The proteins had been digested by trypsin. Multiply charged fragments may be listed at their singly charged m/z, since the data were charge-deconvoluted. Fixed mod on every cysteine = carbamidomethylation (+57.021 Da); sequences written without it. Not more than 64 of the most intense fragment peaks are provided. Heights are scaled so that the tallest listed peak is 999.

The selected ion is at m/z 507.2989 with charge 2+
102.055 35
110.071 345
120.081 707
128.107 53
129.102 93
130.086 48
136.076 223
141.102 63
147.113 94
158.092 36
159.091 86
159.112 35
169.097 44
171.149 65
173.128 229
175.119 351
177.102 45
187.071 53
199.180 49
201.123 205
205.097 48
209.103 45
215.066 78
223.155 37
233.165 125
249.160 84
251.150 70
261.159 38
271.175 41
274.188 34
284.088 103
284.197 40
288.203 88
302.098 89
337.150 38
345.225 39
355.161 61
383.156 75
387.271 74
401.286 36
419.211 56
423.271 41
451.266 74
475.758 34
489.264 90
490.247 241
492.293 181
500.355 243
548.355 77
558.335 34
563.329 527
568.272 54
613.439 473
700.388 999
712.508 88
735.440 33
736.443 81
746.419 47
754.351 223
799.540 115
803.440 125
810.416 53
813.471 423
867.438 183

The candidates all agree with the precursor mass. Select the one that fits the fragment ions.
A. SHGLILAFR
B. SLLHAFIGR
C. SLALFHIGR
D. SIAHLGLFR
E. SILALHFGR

B: SLLHAFIGR. Per candidate, the matched b and y ions number 1 for A, 8 for B, 4 for C, 4 for D and 4 for E.

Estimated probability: 0.95
Explained peaks:
mz,ion
110.07,imm H
120.08,imm F
158.09,y1-NH3
173.13,a2
175.12,y1
201.12,b2
209.10,internal HA
223.16,internal LH-CO
233.17,internal FI-CO
251.15,internal LH
261.16,internal FI
345.23,y3
423.27,a4
451.27,b4
492.29,y4
563.33,y5
700.39,y6
813.47,y7